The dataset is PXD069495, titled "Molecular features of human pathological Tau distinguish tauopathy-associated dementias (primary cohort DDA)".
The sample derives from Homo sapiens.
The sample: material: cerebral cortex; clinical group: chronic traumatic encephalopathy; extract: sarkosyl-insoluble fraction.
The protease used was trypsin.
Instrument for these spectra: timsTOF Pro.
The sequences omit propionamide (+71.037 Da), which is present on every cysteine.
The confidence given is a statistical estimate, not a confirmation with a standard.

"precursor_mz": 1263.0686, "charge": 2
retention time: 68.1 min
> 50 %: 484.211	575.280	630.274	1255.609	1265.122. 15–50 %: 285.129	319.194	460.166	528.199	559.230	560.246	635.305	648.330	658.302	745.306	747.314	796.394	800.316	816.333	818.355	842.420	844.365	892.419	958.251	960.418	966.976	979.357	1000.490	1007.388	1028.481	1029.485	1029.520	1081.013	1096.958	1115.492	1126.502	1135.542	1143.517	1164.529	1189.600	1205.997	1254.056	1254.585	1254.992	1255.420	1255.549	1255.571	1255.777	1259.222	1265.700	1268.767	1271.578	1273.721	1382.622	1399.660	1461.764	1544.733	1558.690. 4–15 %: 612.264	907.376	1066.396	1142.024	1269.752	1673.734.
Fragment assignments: [(319.194, "y3 +TAK"), (1254.585, "y11"), (1382.622, "y13 +GA"), (460.166, "b5"), (559.230, "b6 +V"), (630.274, "b7 +A"), (745.306, "b8 +N[Deamidated]"), (816.333, "b9 +A"), (1028.481, "b11 +VL"), (1143.517, "b12 +D"), (1271.578, "b14 +GA"), (1673.734, "b17 +DCI"), (612.264, "b7-H2O"), (1126.502, "b12-NH3"), (1000.490, "a11"), (1254.056, "parent-H2O^2")]
ID: AEGSDVAN[Deamidated]AVLDGADCIM[Oxidation]LSGETAK
Match confidence: tentative
Precursor neutral mass: 2524.123 Da